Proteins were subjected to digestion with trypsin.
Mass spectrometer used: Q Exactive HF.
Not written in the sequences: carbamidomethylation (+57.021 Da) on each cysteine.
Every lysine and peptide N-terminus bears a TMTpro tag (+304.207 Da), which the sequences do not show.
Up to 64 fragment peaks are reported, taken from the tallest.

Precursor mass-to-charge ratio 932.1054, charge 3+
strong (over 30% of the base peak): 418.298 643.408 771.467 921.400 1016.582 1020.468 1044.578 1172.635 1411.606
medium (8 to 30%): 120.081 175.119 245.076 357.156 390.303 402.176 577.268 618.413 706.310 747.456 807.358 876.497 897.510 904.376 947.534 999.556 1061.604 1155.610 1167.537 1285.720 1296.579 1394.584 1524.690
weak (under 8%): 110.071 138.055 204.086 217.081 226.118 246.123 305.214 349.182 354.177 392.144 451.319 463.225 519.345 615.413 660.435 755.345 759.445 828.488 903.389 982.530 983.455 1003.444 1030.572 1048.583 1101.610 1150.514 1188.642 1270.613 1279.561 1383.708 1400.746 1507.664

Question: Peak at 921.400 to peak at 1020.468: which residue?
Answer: The distance between the peaks is 99.068, which fits the residue mass of valine (V), 99.068.

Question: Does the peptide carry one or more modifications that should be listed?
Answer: Yes, the peptide bears phosphorylation on S6.

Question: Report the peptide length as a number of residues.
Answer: The peptide has 21 residues.

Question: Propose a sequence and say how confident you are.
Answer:
1) LPQQGS[Phospho]FQIDEFVNTENNSSR	0.99

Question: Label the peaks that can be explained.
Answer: 175.119 [y(1)]; 349.182 [y(3)]; 463.225 [y(4)]; 577.268 [y(5)]; 706.310 [y(6)]; 807.358 [y(7)]; 921.400 [y(8)]; 1020.468 [y(9)]; 1167.537 [y(10)]; 1296.579 [y(11)]; 1411.606 [y(12)]; 1524.690 [y(13)]; 418.298 [b(1)]; 643.408 [b(3)]; 771.467 [b(4)]; 828.488 [b(5)]; 1270.613 [b(8)]; 1383.708 [b(9)]; 903.389 [y(8)-H2O]; 904.376 [y(8)-NH3]; 1003.444 [y(9)-NH3]; 1150.514 [y(10)-NH3]; 1279.561 [y(11)-NH3]; 1394.584 [y(12)-NH3]; 1507.664 [y(13)-NH3]; 897.510 [b(6)-H3PO4]; 1044.578 [b(7)-H3PO4]; 1172.635 [b(8)-H3PO4]; 1285.720 [b(9)-H3PO4]; 1400.746 [b(10)-H3PO4]; 390.303 [a(1)]; 615.413 [a(3)]; 217.081 [int. DE-CO]; 226.118 [int. PQ]; 245.076 [int. DE]; 354.177 [int. PQQ]; 392.144 [int. DEF]; 120.081 [F immonium]; 305.214 [intact tag]

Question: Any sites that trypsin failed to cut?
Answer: No, none.